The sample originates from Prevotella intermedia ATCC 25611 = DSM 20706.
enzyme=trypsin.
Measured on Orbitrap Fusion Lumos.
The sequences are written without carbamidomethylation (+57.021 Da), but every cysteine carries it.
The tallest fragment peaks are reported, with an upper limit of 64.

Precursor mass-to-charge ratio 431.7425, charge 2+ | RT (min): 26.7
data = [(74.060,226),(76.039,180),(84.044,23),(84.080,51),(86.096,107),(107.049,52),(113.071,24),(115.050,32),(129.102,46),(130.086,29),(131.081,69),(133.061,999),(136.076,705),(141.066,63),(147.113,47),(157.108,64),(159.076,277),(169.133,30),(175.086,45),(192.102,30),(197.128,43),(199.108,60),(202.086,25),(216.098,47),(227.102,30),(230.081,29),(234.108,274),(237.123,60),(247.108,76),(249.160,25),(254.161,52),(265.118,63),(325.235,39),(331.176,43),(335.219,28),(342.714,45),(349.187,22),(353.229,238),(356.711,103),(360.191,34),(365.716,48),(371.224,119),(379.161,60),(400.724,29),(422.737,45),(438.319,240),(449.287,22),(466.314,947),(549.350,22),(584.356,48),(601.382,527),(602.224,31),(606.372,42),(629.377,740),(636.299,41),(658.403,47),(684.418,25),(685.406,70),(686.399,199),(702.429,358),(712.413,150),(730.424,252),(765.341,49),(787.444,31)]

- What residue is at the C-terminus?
  G (glycine).

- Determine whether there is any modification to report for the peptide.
  Negative.

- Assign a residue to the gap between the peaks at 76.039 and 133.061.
  Gap 57.022: glycine (G), residue mass 57.021.

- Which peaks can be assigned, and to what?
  {"y1": 76.039, "y2": 133.061, "y3": 234.108, "b2": 254.161, "b3": 353.229, "b4": 466.314, "b5": 629.377, "b6": 730.424, "b6++": 365.716, "b7": 787.444, "y2-H2O": 115.050, "y3-H2O": 216.098, "y4-H2O": 379.161, "b3-H2O": 335.219, "b4-NH3": 449.287, "b6-H2O": 712.413, "b6-H2O++": 356.711, "a3": 325.235, "a4": 438.319, "a5": 601.382, "a6": 702.429, "precursor-H2O++": 422.737, "int TG-CO": 131.081, "int TG-H2O": 141.066, "int TG": 159.076, "int PV-CO": 169.133, "int PV": 197.128, "int YT-CO": 237.123, "int YT-H2O": 247.108, "int YT": 265.118, "T immonium": 74.060, "L/I immonium": 86.096, "Y immonium": 136.076}

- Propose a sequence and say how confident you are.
  RPVLYTGG (confidence 0.99)